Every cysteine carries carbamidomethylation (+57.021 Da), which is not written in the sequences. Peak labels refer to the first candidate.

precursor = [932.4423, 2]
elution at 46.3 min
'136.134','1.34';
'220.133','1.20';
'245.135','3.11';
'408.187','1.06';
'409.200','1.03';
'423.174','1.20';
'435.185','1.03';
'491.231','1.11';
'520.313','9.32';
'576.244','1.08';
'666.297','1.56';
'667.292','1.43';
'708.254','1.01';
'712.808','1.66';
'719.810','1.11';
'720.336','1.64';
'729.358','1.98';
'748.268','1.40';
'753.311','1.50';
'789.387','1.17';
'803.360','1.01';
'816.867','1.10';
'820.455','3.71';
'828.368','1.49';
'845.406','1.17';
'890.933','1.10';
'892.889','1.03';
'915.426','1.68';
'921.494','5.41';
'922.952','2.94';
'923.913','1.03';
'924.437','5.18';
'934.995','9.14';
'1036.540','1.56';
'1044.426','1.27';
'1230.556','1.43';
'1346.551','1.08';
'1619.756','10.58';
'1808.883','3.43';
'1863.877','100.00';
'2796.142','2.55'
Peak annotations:
245.14 → b2
408.19 → b3
520.31 → y4
712.81 → b12-17^2
720.34 → y12-17^2
820.46 → y7
828.37 → b6
921.49 → y8
1036.54 → y9
1044.43 → b8
1619.76 → y13
1863.88 → precursor
Likeliest peptide: MIYQEYDTGKDPYIK [90%]
Modifications: none
Mass error: -3.2 ppm
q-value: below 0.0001
Observed mass: 1862.870 Da

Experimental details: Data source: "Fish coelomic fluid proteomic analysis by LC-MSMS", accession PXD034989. Cleavage enzyme: trypsin. Measurements were performed with timsTOF Pro as the instrument.